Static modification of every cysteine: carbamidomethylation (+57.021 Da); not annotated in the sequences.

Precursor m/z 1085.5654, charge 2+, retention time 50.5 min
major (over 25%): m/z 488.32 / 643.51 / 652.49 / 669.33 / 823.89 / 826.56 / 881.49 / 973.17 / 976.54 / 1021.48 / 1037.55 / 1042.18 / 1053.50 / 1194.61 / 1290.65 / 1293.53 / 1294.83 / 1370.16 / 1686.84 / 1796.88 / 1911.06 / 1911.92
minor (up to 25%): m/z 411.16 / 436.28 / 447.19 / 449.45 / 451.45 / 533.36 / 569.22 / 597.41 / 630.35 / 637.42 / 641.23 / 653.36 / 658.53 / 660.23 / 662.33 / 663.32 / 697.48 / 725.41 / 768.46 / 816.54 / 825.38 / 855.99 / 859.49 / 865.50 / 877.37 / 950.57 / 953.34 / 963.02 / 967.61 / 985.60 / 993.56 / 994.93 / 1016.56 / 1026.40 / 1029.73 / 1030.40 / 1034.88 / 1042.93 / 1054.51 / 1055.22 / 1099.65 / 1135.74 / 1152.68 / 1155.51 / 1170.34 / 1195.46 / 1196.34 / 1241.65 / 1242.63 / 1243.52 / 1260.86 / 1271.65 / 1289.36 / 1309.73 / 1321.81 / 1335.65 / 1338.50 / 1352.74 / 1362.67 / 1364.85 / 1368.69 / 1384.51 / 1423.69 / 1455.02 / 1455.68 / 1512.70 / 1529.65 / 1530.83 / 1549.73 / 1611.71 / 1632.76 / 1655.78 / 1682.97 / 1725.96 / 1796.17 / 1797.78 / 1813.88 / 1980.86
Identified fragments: 488.32: y4; 877.37: y8; 976.54: y9 +V; 1042.18: y19^2+; 669.33: b6; 881.49: b8 +PD; 1194.61: b11 +ALE; 1611.71: b15; 1911.06: b18 +AID; 859.49: y8-H2O; 1271.65: y12-H2O; 1037.55: a10; 1195.46: b11 isotope
Candidate: SNPLTRPDALEVCGTAIDLK
Confidence: strong, 90%
Modified residues: only the fixed ones
Elemental formula: C92H156N26O32S
Mass error: +2.9 ppm
Bond coverage: 8 of 19
Observed mass: 2169.116 Da

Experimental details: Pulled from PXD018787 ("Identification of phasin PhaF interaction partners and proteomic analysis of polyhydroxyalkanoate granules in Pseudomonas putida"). The analysed material came from Pseudomonas putida KT2440. Recorded for this sample: strain: KT2440; material: PHA granules; medium: M63 nitrogen-limited minimal medium with 15 mM sodium octanoate; time: 24 hours; extract: sucrose gradient granule isolation. Digestion: trypsin. These are CID spectra acquired on LTQ Orbitrap Velos. MS2 resolution: low (0.5 m/z tolerance).